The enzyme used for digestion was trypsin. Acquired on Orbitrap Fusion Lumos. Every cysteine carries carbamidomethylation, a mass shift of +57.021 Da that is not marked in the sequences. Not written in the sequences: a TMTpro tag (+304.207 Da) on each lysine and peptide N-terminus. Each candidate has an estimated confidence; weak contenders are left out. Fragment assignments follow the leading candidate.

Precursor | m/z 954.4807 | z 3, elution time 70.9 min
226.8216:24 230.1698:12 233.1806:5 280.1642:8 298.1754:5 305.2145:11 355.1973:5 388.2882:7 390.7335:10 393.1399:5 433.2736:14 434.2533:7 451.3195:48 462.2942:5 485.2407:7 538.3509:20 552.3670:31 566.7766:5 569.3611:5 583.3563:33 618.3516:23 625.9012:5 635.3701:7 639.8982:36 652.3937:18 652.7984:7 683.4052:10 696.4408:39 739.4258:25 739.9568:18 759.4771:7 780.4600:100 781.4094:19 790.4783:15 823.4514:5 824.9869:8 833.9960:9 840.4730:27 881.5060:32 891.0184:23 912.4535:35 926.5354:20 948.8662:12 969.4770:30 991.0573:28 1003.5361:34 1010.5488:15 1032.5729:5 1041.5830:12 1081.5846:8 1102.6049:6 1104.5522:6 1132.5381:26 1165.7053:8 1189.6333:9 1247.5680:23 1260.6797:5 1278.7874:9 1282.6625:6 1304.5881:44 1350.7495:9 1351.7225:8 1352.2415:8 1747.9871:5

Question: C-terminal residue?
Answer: K, lysine.

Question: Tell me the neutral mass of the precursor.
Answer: 2860.420 Da, which is the difference m/z − 1.00728 multiplied by 3.

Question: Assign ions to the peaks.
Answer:
  451.3195 y(1)+
  538.3509 y(2)+
  652.3937 y(3)+
  739.4258 y(4)+
  840.4730 y(5)+
  1003.5361 y(6)+
  1102.6049 y(7)+
  1189.6333 y(8)+
  1260.6797 y(9)+
  433.2736 b(1)+
  618.3516 b(4)+
  781.4094 b(5)+
  912.4535 b(6)+
  969.4770 b(7)+
  1132.5381 b(8)+
  1247.5680 b(9)+
  1304.5881 b(10)+
  635.3701 y(3)-NH3+
  823.4514 y(5)-NH3+
  462.2942 a(2)+
  1104.5522 a(8)+
  280.1642 internal-PLS-H2O
  298.1754 internal-PLS
  355.1973 internal-GPLS
  393.1399 internal-GYN[Deamidated]G
  305.2145 tag ion

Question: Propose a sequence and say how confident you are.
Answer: QGGAYMGYN[Deamidated]GPLSASVYTSNSK, probability 99%